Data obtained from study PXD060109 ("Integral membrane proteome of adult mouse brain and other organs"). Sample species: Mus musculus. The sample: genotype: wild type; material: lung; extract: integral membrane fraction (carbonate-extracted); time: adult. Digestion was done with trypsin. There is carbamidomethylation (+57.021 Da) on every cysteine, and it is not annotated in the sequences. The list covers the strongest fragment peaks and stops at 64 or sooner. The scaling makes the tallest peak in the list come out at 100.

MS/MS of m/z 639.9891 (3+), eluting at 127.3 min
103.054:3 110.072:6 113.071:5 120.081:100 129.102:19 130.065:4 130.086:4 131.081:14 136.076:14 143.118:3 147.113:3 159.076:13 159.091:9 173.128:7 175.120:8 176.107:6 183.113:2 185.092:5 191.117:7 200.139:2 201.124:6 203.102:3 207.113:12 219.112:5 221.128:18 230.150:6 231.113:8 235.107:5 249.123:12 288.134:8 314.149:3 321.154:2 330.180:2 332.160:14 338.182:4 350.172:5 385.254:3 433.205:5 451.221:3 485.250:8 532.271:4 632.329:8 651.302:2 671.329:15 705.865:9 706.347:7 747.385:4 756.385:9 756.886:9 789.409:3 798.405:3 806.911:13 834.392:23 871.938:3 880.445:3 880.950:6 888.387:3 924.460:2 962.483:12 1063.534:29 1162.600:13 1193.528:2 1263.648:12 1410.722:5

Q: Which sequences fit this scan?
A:
1. ASFTTFTVTKYWFYR	secure, 99%

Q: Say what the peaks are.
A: 120.081 -> imm(F); 131.081 -> a2; 136.076 -> imm(Y); 159.076 -> b2; 159.091 -> imm(W); 173.128 -> TV-CO internal; 175.120 -> y1; 183.113 -> TV-H2O internal; 185.092 -> TT-H2O internal; 201.124 -> TV internal; 203.102 -> TT internal; 207.113 -> SF-CO internal; 221.128 -> FT-CO internal; 230.150 -> TK internal; 231.113 -> FT-H2O internal; 235.107 -> SF internal; 249.123 -> FT internal; 288.134 -> b3-H2O; 321.154 -> y2-NH3; 332.160 -> FTT-H2O internal; 338.182 -> y2; 350.172 -> FTT internal; 451.221 -> TTFT internal; 485.250 -> y3; 532.271 -> y7++; 632.329 -> y9++; 671.329 -> y4; 705.865 -> y10++; 747.385 -> y11-H2O++; 756.385 -> y11++; 756.886 -> y11++ M+1; 806.911 -> y12++; 834.392 -> y5; 871.938 -> y13-NH3++; 880.445 -> y13++; 880.950 -> y13++ M+1; 962.483 -> y6; 1063.534 -> y7; 1162.600 -> y8; 1263.648 -> y9; 1410.722 -> y10

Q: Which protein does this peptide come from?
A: Caveolin-1 (Cav1, P49817), residues 87 to 101.

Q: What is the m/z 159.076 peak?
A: The peak at m/z 159.076 belongs to b2, i.e. the first 2 residues (AS), charge 1+.